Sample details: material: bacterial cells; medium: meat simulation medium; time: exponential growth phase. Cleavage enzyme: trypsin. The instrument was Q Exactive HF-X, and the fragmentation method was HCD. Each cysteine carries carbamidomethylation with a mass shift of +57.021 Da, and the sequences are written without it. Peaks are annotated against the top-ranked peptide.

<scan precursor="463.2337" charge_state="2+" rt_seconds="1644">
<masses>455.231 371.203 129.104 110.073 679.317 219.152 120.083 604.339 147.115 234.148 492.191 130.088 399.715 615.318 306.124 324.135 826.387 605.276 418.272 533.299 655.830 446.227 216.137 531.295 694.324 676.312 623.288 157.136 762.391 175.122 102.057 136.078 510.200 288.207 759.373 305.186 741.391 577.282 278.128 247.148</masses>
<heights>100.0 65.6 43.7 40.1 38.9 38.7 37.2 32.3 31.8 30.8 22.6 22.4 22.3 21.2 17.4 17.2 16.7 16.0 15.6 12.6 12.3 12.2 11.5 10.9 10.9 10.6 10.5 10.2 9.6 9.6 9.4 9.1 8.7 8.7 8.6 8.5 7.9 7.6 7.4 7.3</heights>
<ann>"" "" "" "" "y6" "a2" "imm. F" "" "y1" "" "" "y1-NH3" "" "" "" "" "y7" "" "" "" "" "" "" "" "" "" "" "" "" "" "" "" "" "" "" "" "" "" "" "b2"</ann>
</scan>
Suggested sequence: VFGQM(+15.99)AEK (0.70); FYFYASK (0.10)
The fragments do not clearly separate these candidates.
Measured neutral mass: 924.453 Da